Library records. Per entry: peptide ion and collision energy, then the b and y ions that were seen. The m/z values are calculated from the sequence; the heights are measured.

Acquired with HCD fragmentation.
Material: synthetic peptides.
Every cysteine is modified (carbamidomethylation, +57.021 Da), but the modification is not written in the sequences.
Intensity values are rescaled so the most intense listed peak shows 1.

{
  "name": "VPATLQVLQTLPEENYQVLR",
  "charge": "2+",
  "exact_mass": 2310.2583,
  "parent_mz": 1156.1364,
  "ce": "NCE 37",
  "peaks": [[175.119,0.24,"y1"],[197.128,0.17,"b2"],[268.166,0.12,"b3"],[288.203,0.05,"y2"],[369.213,0.25,"b4"],[387.271,0.03,"y3"],[482.297,0.13,"b5"],[515.330,0.05,"y4"],[610.356,0.53,"b6"],[678.393,0.07,"y5"],[709.424,0.10,"b7"],[792.436,0.21,"y6"],[822.508,0.05,"b8"],[921.479,0.15,"y7"],[1050.521,0.05,"y8"],[1147.574,1.00,"y9"],[1260.658,0.29,"y10"],[1361.706,0.37,"y11"],[1489.765,0.34,"y12"],[1602.849,0.52,"y13"],[1701.917,0.20,"y14"],[1829.976,0.15,"y15"]]
}

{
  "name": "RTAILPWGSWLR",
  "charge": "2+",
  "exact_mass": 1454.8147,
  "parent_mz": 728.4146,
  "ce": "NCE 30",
  "peaks": [[175.119,1.00,"y1"],[258.156,0.06,"b2"],[329.193,0.06,"b3"],[442.277,0.07,"b4"],[555.361,0.63,"b5"],[838.493,0.07,"b7"],[895.515,0.13,"b8"],[901.468,0.70,"y7"],[982.547,0.39,"b9"],[1127.636,0.17,"y9"],[1168.626,0.33,"b10"],[1198.673,0.19,"y10"],[1281.710,0.46,"b11"],[1299.721,0.70,"y11"]]
}

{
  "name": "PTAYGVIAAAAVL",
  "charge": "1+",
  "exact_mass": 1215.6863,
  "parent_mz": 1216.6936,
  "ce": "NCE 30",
  "peaks": [[270.145,0.30,"b3"],[433.208,0.21,"b4"],[490.230,0.30,"b5"],[589.298,1.00,"b6"],[702.382,0.50,"b7"],[773.419,0.36,"b8"],[844.456,0.39,"b9"],[915.493,0.35,"b10"],[986.531,0.24,"b11"]]
}

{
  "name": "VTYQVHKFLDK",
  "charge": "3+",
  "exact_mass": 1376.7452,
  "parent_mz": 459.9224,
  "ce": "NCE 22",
  "peaks": [[147.113,0.03,"y1"],[201.123,0.18,"b2"],[262.140,0.01,"y2"],[394.227,0.01,"y6^2"],[443.761,0.02,"y7^2"],[507.790,0.05,"y8^2"],[522.292,0.02,"y4"],[589.322,0.96,"y9^2"],[616.327,0.03,"b10^2"],[639.846,1.00,"y10^2"],[787.446,0.03,"y6"],[886.515,0.03,"y7"]]
}

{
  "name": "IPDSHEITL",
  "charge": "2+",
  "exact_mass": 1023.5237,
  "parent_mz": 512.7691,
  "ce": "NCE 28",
  "peaks": [[132.102,0.18,"y1"],[211.144,0.06,"b2"],[233.150,0.57,"y2"],[340.156,0.20,"b6^2"],[346.234,0.02,"y3"],[396.698,0.14,"b7^2"],[447.222,0.29,"b8^2"],[456.227,1.00,"y8^2"],[550.262,0.04,"b5"],[612.335,0.02,"y5"],[679.305,0.67,"b6"],[699.367,0.05,"y6"],[792.389,0.34,"b7"],[814.394,0.13,"y7"],[893.436,0.16,"b8"],[911.447,0.62,"y8"]]
}

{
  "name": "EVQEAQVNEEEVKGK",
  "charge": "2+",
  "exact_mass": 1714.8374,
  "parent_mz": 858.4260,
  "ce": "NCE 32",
  "peaks": [[147.113,0.08,"y1"],[204.134,0.88,"y2"],[229.118,0.27,"b2"],[332.229,0.99,"y3"],[357.177,0.66,"b3"],[431.298,0.49,"y4"],[486.219,0.38,"b4"],[516.272,0.02,"y9^2"],[557.257,0.33,"b5"],[560.340,0.30,"y5"],[580.301,0.03,"y10^2"],[615.820,0.10,"y11^2"],[680.341,0.07,"y12^2"],[685.315,0.19,"b6"],[689.383,0.29,"y6"],[744.370,0.24,"y13^2"],[784.384,0.16,"b7"],[785.373,0.07,"b14^2"],[793.905,0.06,"y14^2"],[818.425,0.24,"y7"],[898.427,0.03,"b8"],[932.468,1.00,"y8"],[1027.469,0.05,"b9"],[1031.537,0.79,"y9"],[1156.512,0.03,"b10"],[1159.595,0.57,"y10"],[1230.632,0.77,"y11"],[1285.554,0.01,"b11"],[1359.675,0.43,"y12"],[1487.734,0.10,"y13"]]
}

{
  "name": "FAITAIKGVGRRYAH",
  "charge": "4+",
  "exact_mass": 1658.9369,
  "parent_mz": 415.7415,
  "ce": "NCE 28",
  "peaks": [[156.077,0.03,"y1"],[219.113,0.10,"b2"],[348.533,0.02,"y9^3"],[386.228,0.02,"y10^3"],[409.907,0.07,"y11^3"],[443.590,0.43,"y12^3"],[458.249,0.14,"y8^2"],[481.284,0.30,"y13^3"],[504.963,0.30,"y14^3"],[522.297,0.20,"y9^2"],[578.839,0.18,"y10^2"],[614.357,0.38,"y11^2"],[664.881,1.00,"y12^2"],[721.423,0.02,"y13^2"]]
}

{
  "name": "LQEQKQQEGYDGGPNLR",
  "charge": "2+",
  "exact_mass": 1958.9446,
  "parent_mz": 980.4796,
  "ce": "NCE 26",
  "peaks": [[613.342,1.00,"y6"],[859.908,0.67,"y15^2"],[948.453,0.33,"y9"],[1333.613,0.33,"y12"],[1347.618,0.67,"b11"]]
}

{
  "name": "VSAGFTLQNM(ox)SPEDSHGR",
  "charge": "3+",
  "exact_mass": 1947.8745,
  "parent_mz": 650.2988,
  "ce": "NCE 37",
  "peaks": [[175.119,0.13,"y1"],[187.108,0.30,"b2"],[228.619,0.02,"y4^2"],[232.140,0.24,"y2"],[258.145,0.04,"b3"],[315.166,0.04,"b4"],[369.199,0.15,"y3"],[399.180,0.15,"y7^2"],[442.696,0.03,"y8^2"],[456.231,0.66,"y4"],[516.214,0.03,"y9^2"],[563.282,0.01,"b6"],[571.258,0.28,"y5"],[573.236,0.06,"y10^2"],[637.265,0.03,"y11^2"],[693.807,0.04,"y12^2"],[700.301,0.13,"y6"],[744.331,0.04,"y13^2"],[797.354,1.00,"y7"],[846.376,0.02,"y15^2"],[884.386,0.53,"y8"],[918.468,0.01,"b9"],[925.410,0.01,"y17^2"],[1031.421,0.11,"y9"],[1145.464,0.18,"y10"],[1273.523,0.07,"y11"],[1386.607,0.03,"y12"],[1487.654,0.01,"y13"]]
}

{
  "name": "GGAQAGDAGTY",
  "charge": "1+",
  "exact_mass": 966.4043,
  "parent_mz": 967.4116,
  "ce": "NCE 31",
  "peaks": [[182.081,0.12,"y1"],[186.087,0.56,"b3"],[283.129,0.28,"y2"],[314.146,1.00,"b4"],[385.183,0.82,"b5"],[442.204,0.28,"b6"],[557.231,0.65,"b7"],[583.236,0.36,"y6"],[628.269,0.59,"b8"],[654.273,0.28,"y7"],[685.290,0.32,"b9"],[786.338,0.35,"b10"]]
}

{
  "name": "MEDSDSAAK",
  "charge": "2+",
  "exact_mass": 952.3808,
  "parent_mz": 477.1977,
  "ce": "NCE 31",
  "peaks": [[147.113,0.11,"y1"],[218.150,0.23,"y2"],[261.090,0.24,"b2"],[289.187,0.07,"y3"],[376.219,0.17,"y4"],[491.246,0.06,"y5"],[578.278,0.11,"y6"],[693.305,1.00,"y7"],[822.348,0.72,"y8"]]
}